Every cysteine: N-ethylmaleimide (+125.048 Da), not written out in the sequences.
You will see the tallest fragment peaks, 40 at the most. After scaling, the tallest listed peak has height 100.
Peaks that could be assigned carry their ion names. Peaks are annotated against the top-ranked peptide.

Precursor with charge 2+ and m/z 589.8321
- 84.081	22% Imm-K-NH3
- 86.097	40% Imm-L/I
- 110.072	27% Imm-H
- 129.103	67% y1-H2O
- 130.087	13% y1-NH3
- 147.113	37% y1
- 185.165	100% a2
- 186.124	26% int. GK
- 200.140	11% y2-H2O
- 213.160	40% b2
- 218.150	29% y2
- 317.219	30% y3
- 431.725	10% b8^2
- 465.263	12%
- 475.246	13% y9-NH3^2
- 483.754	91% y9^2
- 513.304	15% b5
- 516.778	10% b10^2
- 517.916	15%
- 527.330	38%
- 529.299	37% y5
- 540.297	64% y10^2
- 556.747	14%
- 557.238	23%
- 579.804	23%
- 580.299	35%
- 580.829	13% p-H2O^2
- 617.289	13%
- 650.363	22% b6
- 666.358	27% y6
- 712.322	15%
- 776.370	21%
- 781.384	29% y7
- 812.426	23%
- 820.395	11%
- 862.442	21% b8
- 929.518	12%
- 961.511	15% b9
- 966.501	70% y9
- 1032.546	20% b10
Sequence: VLGKDHPDVAK
Estimated probability: 99%
Molecular formula: C52H87N15O16; Calculated monoisotopic mass: 1177.6455 Da; Mass error: +3.5 ppm; Bond coverage: 8 of 10; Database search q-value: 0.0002; Species: Drosophila melanogaster; Order taken from the database: G3-K4, P7-D8

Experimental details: organism=Drosophila melanogaster. Proteolysis: trypsin. The peptide ions were fragmented by HCD; the mass spectrometer was Q Exactive Plus.